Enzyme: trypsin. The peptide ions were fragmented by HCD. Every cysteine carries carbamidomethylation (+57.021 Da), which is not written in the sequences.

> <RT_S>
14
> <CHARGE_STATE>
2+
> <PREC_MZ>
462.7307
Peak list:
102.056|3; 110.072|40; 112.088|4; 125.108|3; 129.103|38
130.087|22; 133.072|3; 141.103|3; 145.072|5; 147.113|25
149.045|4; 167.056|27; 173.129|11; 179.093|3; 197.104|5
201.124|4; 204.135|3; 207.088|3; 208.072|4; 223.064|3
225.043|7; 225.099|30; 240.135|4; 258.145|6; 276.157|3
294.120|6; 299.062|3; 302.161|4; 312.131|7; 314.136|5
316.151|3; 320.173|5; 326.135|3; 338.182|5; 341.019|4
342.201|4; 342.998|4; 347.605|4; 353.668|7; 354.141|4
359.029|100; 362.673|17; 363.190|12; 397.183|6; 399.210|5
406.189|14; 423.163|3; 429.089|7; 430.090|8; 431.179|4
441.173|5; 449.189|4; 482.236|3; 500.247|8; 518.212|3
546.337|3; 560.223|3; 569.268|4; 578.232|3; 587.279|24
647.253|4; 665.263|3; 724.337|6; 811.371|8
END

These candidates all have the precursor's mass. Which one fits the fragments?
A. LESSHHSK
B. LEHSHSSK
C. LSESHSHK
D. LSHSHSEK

D, LSHSHSEK. Match counts for b and y ions: 3 for A, 3 for B, 6 for C and 11 for D.

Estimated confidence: 0.99
Peak annotations:
147.113  y1
276.157  y2
363.190  y3
500.247  y4
587.279  y5
724.337  y6
362.673  y6++
811.371  y7
406.189  y7++
201.124  b2
338.182  b3
129.103  y1-H2O
130.087  y1-NH3
258.145  y2-H2O
482.236  y4-H2O
569.268  y5-H2O
353.668  y6-H2O++
397.183  y7-H2O++
320.173  b3-H2O
316.151  b6-H2O++
173.129  a2
294.120  internal SHS-H2O
312.131  internal SHS
354.141  internal HSE
441.173  internal SHSE
449.189  internal SHSH
102.056  imm(E)
110.072  imm(H)